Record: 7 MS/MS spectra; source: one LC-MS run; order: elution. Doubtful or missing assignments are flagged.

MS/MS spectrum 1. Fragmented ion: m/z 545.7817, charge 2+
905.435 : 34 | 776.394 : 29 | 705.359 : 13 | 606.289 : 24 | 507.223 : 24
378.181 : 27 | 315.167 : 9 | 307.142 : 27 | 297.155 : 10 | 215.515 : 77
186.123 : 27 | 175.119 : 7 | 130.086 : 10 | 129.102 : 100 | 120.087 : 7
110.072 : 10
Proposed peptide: GKEAVVEAC[Carbamidomethyl]K
Probability: 99%
Lower-ranked matches: -
Matched intensity: 77%
Cleavages seen: 7 of 9
Assigned peaks:
y1-18	129.102
y8	905.435
y7	776.394
b2	186.123
y3	378.181
y2	307.142
y5	606.289
y4	507.223
y6	705.359
y1-17	130.086
b3-18	297.155
b3	315.167

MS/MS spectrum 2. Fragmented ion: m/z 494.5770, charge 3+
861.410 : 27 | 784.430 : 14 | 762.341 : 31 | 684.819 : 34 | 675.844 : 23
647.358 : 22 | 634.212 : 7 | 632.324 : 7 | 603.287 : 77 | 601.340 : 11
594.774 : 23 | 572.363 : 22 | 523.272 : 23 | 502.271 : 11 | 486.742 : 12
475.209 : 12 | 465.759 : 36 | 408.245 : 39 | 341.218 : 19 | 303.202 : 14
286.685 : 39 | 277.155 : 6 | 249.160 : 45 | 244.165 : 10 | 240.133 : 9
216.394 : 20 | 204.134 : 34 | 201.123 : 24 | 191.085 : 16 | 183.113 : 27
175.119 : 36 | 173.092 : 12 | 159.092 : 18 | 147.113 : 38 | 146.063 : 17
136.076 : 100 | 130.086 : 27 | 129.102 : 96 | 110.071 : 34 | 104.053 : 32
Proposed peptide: LYC[Carbamidomethyl]DDKDGAIRR
Probability: 98%
Lower-ranked matches: -
Matched intensity: 43%
Cleavages seen: 7 of 11
Assigned peaks:
immonium Y	136.076
y10(2+)	603.287
a2	249.160
y5(2+)	286.685
y7(2+)	408.245
y8(2+)	465.759
y1	175.119
y11(2+)	684.819
y10-17(2+)	594.774
y9(2+)	523.272
y5	572.363
b2	277.155

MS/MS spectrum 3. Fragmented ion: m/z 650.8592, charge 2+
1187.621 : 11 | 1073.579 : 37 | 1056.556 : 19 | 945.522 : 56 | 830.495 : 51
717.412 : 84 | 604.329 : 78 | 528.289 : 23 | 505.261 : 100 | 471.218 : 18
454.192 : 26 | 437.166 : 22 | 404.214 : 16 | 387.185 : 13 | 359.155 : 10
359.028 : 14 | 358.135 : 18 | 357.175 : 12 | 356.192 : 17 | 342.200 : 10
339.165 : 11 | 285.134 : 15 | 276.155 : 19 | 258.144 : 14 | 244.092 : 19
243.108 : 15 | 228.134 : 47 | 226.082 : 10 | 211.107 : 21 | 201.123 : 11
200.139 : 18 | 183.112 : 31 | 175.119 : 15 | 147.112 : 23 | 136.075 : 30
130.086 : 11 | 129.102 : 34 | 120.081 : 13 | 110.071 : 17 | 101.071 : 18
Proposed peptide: LNQDLLSAVEAK
Probability: 99%
Lower-ranked matches: -
Matched intensity: 70%
Cleavages seen: 7 of 11
Assigned peaks:
y7	717.412
y6	604.329
y9	945.522
y8	830.495
b2	228.134
y10	1073.579
y1-18	129.102
b4-17	454.192
y1	147.112
y10-18(2+)	528.289
b2-17	211.107
internal QD	244.092
y10-17	1056.556
b4	471.218
internal NQD	358.135
a2	200.139
immonium Q	101.071
b3	356.192
internal NQ	243.108
internal SAV	258.144
internal SAVE	387.185
internal QDL	357.175
y1-17	130.086
b3-17	339.165
y11	1187.621
y2-17	201.123
internal DLL	342.200

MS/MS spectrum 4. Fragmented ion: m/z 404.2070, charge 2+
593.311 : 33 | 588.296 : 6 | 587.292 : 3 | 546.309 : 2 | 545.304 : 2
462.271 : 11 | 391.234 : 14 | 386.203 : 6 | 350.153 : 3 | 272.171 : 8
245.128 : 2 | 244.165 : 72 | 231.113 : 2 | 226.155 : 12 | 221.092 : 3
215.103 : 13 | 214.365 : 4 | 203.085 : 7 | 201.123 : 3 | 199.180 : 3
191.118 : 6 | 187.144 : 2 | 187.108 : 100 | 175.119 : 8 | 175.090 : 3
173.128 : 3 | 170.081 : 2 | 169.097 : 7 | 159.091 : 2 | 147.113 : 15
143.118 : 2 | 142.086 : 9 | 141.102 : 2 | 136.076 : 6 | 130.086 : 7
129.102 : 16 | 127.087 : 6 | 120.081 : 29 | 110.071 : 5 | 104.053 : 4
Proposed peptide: DVMAFPK
Probability: 90%
Lower-ranked matches: -
Matched intensity: 77%
Cleavages seen: 5 of 6
Assigned peaks:
a2	187.108
y2	244.165
y5	593.311
immonium F	120.081
y1-18	129.102
y1	147.113
y3	391.234
b2	215.103
y2-18	226.155
y4	462.271
y1-17	130.086
internal MA	203.085
immonium M	104.053
internal MAF	350.153
internal MA-28	175.090
internal FP	245.128

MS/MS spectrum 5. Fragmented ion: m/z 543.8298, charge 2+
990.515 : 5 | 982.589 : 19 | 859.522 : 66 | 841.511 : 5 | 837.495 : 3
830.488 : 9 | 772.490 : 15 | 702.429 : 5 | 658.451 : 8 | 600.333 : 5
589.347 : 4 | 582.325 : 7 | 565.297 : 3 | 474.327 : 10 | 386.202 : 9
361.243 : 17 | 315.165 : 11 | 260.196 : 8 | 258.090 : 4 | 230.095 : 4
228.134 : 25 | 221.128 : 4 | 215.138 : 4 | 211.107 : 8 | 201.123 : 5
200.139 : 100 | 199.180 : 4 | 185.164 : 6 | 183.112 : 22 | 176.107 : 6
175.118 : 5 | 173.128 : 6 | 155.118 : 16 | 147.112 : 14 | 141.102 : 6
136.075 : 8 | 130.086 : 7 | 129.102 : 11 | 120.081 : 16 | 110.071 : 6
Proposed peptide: NLSNLALTLK
Probability: 98%
Lower-ranked matches: -
Matched intensity: 71%
Cleavages seen: 7 of 9
Assigned peaks:
a2	200.139
y8	859.522
b2	228.134
internal LS-18	183.112
y3	361.243
y7	772.490
y1	147.112
y1-18	129.102
b3	315.165
y4	474.327
internal SNLA	386.202
y2	260.196
y6	658.451
b2-17	211.107
y1-17	130.086
internal LS-28	173.128
internal LS	201.123
y8-18	841.511
internal LT	215.138

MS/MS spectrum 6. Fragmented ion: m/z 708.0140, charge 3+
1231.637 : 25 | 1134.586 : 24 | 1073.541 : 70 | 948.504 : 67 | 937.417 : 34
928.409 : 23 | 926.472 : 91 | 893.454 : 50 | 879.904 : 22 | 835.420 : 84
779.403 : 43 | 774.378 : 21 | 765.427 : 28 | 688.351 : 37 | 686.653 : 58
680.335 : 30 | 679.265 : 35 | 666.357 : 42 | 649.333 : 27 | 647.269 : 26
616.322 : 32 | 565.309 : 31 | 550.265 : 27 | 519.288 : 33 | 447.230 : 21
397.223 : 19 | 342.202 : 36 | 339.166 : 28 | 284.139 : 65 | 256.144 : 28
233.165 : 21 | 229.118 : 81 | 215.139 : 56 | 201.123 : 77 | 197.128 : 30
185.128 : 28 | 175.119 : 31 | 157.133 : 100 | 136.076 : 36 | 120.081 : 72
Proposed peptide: unidentified
Seems to contain ions of: DILFFVDNIYR (2+), giving y1 175.119, b2 229.118, b3 342.202, y4 565.309, y5 680.335, y6 779.403, y7 926.472, y8 1073.541

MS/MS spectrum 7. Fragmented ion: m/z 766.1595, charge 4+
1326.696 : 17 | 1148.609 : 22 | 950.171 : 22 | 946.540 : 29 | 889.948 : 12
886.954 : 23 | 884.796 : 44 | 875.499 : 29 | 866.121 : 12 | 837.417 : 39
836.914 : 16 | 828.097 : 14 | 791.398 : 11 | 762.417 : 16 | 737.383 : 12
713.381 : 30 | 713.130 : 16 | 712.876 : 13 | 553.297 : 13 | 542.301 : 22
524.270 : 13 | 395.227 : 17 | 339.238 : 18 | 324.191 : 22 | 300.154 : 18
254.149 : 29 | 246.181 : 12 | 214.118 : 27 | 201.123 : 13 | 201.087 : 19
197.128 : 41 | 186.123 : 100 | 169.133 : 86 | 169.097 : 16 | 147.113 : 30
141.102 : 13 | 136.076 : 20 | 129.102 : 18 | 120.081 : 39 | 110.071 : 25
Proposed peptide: NVPVGLGEPVFDRLDADLAHALMSINAVK
Probability: 90%
Lower-ranked matches: -
Matched intensity: 73%
Cleavages seen: 10 of 28
Assigned peaks:
a2	186.123
internal VP-28	169.133
y25(3+)	884.796
internal VP	197.128
immonium F	120.081
y1	147.113
y27(4+) iso2	713.381
internal PVG	254.149
y9	946.540
y8	875.499
b2	214.118
immonium H	110.071
y21(2+)	1148.609
y27(3+)	950.171
y10(2+)	542.301
y1-18	129.102
internal LGE	300.154
y25(2+)	1326.696
y7	762.417
y27(4+) iso1	713.130
y23(3+)	828.097
internal PVGLGE	553.297
y27(4+)	712.876
internal SI	201.123
y2	246.181

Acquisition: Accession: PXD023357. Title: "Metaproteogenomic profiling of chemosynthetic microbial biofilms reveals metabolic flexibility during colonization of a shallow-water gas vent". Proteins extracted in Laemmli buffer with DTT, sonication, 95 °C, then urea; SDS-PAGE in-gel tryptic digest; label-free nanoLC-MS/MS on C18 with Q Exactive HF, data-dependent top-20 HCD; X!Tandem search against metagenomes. Recorded for this sample: organism: microbial mat metagenome (Epsilon- and Gammaproteobacteria); material: filamentous microbial biofilm; setting: shallow-water marine gas vent, about 3 m depth; extract: total protein, Laemmli buffer and urea, in-gel trypsin digest; method: label-free nanoLC-MS/MS, C18, Q Exactive HF, data-dependent acquisition. Proteins were digested with trypsin.